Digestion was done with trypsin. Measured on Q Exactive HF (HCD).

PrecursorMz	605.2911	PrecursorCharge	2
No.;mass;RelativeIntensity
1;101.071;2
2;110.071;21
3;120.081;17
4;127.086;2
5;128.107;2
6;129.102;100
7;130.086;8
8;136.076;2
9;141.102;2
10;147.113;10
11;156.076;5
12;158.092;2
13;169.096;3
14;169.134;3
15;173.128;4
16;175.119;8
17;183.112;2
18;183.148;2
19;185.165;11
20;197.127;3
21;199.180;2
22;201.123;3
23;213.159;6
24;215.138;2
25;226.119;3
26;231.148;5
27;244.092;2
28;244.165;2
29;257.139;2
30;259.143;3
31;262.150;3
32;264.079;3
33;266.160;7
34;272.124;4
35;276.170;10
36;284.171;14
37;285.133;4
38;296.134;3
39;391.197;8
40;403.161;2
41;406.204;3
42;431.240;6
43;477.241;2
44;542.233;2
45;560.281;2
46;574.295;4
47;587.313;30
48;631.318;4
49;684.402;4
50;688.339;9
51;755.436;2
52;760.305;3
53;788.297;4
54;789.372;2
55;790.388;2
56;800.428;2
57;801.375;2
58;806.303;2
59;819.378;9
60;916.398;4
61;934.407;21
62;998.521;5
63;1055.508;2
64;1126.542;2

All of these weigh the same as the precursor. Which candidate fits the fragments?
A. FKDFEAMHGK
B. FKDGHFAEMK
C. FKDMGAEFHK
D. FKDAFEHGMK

Selected: C, FKDMGAEFHK. Matching b and y ions: 5 for A, 5 for B, 10 for C and 5 for D.

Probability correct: 99%
Annotated peaks:
y1	147.113
y2	284.171
y3	431.240
y4	560.281
y5	631.318
y6	688.339
y7	819.378
y8	934.407
b2	276.170
b3	391.197
y1-H2O	129.102
y1-NH3	130.086
y2-H2O	266.160
y7-H2O	801.375
y8-H2O	916.398
b2-NH3	259.143
immonium H	110.071
immonium F	120.081